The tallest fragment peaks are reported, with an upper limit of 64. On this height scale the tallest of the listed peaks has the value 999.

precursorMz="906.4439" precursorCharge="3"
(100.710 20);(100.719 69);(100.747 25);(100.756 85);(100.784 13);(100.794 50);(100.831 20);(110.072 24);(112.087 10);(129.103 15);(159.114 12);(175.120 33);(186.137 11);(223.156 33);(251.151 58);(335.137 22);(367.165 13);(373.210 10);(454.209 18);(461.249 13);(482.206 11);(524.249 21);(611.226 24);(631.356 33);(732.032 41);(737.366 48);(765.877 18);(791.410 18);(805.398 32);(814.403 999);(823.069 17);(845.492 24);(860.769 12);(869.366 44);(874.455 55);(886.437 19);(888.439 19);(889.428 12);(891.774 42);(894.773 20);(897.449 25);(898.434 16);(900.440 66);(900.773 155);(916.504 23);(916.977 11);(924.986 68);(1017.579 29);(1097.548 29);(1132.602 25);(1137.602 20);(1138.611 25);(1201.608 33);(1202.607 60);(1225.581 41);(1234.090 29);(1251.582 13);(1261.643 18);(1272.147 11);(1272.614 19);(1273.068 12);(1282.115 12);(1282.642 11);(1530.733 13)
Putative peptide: HLTGDTEDVRQTMREQMLATTQR
Chance of being right: 60%
Peak labels:
175.120	y1
924.986	y15^2
1097.548	y18^2
1234.090	y21^2
823.069	y21^3
251.151	b2
524.249	b5
869.366	b8
1225.581	y21-NH3^2
1282.115	y22-NH3^2
223.156	a2
900.440	precursor-H2O^3
900.773	precursor-NH3^3
110.072	imm H
112.087	imm R-NH3

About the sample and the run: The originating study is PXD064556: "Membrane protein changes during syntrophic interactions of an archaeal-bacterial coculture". The study's record names Nitratidesulfovibrio vulgaris str. Hildenborough and Methanococcus maripaludis S2. Digestion enzyme: trypsin. MS instrument: Orbitrap Exploris 480 | fragmentation: HCD.